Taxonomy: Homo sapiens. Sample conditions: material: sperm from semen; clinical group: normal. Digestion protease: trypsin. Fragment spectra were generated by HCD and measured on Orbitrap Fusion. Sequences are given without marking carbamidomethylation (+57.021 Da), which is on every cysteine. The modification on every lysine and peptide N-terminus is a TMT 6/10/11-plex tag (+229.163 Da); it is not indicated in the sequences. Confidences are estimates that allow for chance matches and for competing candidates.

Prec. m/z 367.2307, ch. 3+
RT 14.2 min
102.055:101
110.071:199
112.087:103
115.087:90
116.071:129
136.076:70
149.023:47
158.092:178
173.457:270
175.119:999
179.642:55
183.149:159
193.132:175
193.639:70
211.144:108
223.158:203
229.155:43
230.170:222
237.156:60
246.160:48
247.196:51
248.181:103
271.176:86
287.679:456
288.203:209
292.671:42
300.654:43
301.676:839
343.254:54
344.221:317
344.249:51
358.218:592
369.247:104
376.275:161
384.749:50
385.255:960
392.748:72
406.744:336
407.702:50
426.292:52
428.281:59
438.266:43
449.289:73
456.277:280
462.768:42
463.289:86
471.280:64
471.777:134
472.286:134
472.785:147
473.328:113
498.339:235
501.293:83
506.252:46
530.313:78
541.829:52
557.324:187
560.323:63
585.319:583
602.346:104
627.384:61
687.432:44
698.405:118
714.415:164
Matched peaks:
175.119 → y1 +R
288.203 → y2 +L
385.255 → y3 +P
193.132 → y3^2
498.339 → y4 +L
627.384 → y5 +E
714.415 → y6 +S
193.639 → b1^2 +R
237.156 → b2^2 +S
602.346 → b3 +E
301.676 → b3^2
358.218 → b4^2 +L
406.744 → b5^2 +P
463.289 → b6^2 +L
158.092 → y1-NH3
271.176 → y2-NH3
456.277 → b2-NH3
585.319 → b3-NH3
292.671 → b3-H2O^2
698.405 → b4-NH3
183.149 → int. LP-CO
211.144 → int. LP
102.055 → E immonium
112.087 → R-NH3 immonium
230.170 → whole tag
Top candidate: RSELPLR [95%] or RSELPIR [5%]
These differ only by I and L, which have the same mass.
Formula: C45[13C]4H87N14[15N]O13
Calculated monoisotopic mass: 1098.6712 Da
Matched intensity: 63%
Cleavages seen: 6 of 6
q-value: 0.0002
Observed mass: 1098.670 Da
Order taken from the database: none